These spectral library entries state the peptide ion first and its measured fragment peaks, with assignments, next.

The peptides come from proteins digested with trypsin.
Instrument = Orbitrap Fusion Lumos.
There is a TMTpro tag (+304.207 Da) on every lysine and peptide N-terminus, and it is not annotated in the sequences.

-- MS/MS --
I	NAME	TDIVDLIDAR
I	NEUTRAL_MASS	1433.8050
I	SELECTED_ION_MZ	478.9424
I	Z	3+
Peak m/z  abundance  ion
153.458  6
159.959  6
161.708  7
167.055  10
175.119  10  y1
186.350  8
223.063  11
224.064  11
226.810  14
226.825  100
239.094  14
240.095  14
246.156  28  y2
285.009  12
286.009  19
299.061  63
300.061  87
301.057  8
302.059  8
305.214  9  whole tag
355.069  22
356.070  94
370.119  7
404.284  8
460.952  16
474.266  13  y4
477.063  8
496.833  11
517.368  7
521.289  62  b2
578.302  15
587.352  8  y5
634.370  37  b3
649.343  13
687.473  10
695.390  7
702.374  32  y6
745.426  13
848.469  8  b5
Confidence in the match: 99%

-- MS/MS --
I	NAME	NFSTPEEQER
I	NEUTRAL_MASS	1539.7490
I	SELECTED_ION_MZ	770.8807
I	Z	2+
Peak m/z  abundance  ion
175.119  16  y1
218.231  5
226.817  100
226.834  30
230.170  19
243.410  7
415.188  6  y3-NH3
419.257  12  b1
432.220  23  y3
495.875  7
507.595  6
561.263  15  y4
566.330  9  b2
653.357  13  b3
656.839  6
675.835  7
745.418  8
745.492  11
754.402  24  b4
762.364  8  prec-NH3²⁺
787.354  11  y6
808.106  7
888.403  6  y7
1122.498  11  y9
1194.097  7
1311.588  12
1366.607  11
1368.606  16
1379.615  31
1383.631  88
1385.636  93
Confidence in the match: 99%

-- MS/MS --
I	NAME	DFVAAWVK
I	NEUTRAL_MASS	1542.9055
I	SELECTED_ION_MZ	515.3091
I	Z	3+
Peak m/z  abundance  ion
159.091  65  imm. W
187.086  7
213.138  2
226.815  7
226.831  5
230.128  3  internal AW-CO
230.169  6
241.133  3
258.123  5  internal AW
258.159  7
275.696  1  y2²⁺
305.214  4  whole tag
329.159  2  internal AAW
333.692  7
360.224  6  y3-NH3²⁺
369.211  5
388.287  2
420.241  20  b1
450.316  4
451.319  100  y1
497.769  2
539.312  6  a2
549.383  3
550.387  65  y2
566.308  2
567.309  54  b2
638.381  9  a3
665.377  3
666.377  60  b3
676.435  1
709.419  4  a4
736.471  12  y3
737.413  69  b4
745.572  1
780.455  6  a5
807.515  3
808.450  62  b5
865.472  2
877.468  1
878.547  1  y5
966.541  1  a6
994.527  2  b6
Confidence in the match: 99%

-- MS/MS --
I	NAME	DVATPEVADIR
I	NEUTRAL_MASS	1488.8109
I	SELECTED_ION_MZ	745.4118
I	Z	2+
Peak m/z  abundance  ion
175.119  13  y1
222.473  4
226.822  77
226.836  8
227.102  4  internal PE
229.118  4  internal EV
230.170  8
240.518  4
243.466  6
271.176  6  y2-NH3
288.203  100  y2
305.215  7  whole tag
366.503  4
420.241  20  b1
430.182  4
431.809  4
451.323  5
469.899  4
496.238  5
512.234  9  internal PEVAD
516.332  7
519.312  8  b2
573.335  5  y5
589.341  5
590.349  11  b3
691.395  16  b4
715.624  4
727.416  4
799.428  9  y7
856.441  5
900.482  5  y8
917.485  5  b6
971.513  7  y9
1070.578  26  y10
1156.048  5
1202.617  19  b9
1211.958  4
1260.653  6
1278.851  4
1316.676  8
1327.779  19
1328.697  10
1329.765  13
1331.701  7
1332.693  33
1334.700  39
1360.691  6
Confidence in the match: 99%